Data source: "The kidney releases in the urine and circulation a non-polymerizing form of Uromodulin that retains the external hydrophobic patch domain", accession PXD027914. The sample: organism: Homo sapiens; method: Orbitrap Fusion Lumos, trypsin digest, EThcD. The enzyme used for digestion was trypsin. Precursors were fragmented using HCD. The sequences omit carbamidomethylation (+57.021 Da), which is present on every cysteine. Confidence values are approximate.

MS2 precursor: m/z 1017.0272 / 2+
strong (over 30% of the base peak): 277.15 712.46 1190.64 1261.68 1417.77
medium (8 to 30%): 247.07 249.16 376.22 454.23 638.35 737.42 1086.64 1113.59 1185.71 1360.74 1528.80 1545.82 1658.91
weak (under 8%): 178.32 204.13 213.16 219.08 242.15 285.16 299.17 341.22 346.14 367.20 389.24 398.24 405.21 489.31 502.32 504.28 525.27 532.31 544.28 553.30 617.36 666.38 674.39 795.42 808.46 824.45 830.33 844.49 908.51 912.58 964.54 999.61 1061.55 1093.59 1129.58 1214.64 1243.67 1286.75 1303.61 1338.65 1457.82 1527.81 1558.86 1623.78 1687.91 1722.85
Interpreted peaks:
m/z 389.24: y3
m/z 502.32: y4
m/z 712.46: y6
m/z 912.58: y8
m/z 999.61: y9
m/z 1086.64: y10
m/z 1185.71: y11
m/z 1286.75: y12
m/z 1457.82: y14
m/z 1558.86: y15
m/z 1687.91: y16
m/z 247.07: b2
m/z 346.14: b3
m/z 830.33: b8-H2O
m/z 219.08: a2
Suggested sequence: DMVETGNTVSSSIPLLLEK
Confidence: 99%
Mods: none
Formula: C87H149N21O32S
Cleavages seen: 12 of 18
Neutral mass: 2032.040 Da
Further peaks fit a co-eluting peptide: YLVLQGVAPGQLELVSYGK/2 at m/z 1017.57, with y2 204.13, b2 277.15, y3 367.20, b3 376.22, y4 454.23, b4 489.31, y5 553.30, b5 617.36, y6 666.38, b6 674.39, y7 795.42, b8 844.49, y8 908.51, y10 1093.59, y11 1190.64, y12 1261.68, y13 1360.74, y14 1417.77, y15 1545.82, y16 1658.91